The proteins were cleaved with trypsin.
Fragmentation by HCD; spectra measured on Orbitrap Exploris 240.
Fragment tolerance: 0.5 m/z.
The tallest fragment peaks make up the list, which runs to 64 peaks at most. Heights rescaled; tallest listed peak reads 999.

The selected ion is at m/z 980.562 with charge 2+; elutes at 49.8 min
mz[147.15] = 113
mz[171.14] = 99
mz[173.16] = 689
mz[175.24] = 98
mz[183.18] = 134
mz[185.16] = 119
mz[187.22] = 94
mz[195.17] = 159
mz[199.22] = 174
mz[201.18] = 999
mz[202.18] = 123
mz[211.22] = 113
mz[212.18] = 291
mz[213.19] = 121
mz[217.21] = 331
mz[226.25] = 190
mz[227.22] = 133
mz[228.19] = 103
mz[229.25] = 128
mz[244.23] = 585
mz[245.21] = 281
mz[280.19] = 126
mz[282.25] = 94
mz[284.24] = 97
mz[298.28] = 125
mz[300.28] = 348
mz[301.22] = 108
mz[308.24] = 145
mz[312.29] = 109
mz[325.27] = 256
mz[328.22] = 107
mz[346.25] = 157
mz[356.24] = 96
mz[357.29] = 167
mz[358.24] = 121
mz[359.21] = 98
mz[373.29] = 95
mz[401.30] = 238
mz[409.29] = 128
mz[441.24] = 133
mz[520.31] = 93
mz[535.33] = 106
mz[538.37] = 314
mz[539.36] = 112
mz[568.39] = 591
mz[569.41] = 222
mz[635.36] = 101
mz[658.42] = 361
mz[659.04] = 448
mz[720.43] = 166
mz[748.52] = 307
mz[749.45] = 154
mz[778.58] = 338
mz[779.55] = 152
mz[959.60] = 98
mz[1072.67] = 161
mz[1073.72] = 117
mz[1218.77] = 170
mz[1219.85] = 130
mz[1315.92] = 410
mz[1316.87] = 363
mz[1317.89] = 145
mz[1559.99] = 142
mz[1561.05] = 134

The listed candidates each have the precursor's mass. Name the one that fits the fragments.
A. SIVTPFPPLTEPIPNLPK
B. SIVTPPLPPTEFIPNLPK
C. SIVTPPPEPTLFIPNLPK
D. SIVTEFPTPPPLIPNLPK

Answer: A

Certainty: 99%
Ions assigned: y1 at 147.15; a2 at 173.16; b2-H2O at 183.18; b2 at 201.18; y2-H2O at 226.25; y2 at 244.23; b3-H2O at 282.25; b3 at 300.28; y3 at 357.29; a4 at 373.29; b4 at 401.30; y5 at 568.39; y5+i at 569.41; y12^2 at 658.42; y7 at 778.58; y7+i at 779.55; y11 at 1218.77; y11+i at 1219.85; y12 at 1315.92; y12+i at 1316.87; y14 at 1559.99; y14+i at 1561.05